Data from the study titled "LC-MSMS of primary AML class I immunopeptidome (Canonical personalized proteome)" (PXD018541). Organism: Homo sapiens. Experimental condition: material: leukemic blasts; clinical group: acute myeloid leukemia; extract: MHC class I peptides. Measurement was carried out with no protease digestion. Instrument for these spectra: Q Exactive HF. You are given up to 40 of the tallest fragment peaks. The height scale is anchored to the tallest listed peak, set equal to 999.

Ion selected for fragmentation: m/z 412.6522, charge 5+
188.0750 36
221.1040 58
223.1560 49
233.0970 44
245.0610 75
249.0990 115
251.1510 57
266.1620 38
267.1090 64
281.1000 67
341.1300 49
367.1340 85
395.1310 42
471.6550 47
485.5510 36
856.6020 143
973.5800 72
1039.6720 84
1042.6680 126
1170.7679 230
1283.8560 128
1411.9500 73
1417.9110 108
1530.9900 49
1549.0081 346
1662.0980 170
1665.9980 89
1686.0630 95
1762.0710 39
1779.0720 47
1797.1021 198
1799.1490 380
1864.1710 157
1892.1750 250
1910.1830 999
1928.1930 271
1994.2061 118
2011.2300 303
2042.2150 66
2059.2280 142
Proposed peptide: MEHIHKLKADKARKKLL, 99%
PTMs: none
Monoisotopic mass: 2058.2248 Da
Mass error: -0.1 ppm
Share of listed intensity explained: 62%
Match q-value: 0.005
Species: Homo sapiens
Order not fixed by the main ion series: A9-D10, K11-L17
Identified fragments: 856.6020 = y_7 | 1042.6680 = y_9 | 1170.7679 = y_10 | 1283.8560 = y_11 | 1411.9500 = y_12 | 1549.0081 = y_13 | 1662.0980 = y_14 | 1799.1490 = y_15 | 1928.1930 = y_16 | 1530.9900 = y_13-H2O | 1910.1830 = y_16-H2O | 233.0970 = a_2 | 2059.2280 = prec | 223.1560 = int(HI-CO) | 249.0990 = int(EH-H2O) | 251.1510 = int(HI) | 266.1620 = int(HK) | 267.1090 = int(EH)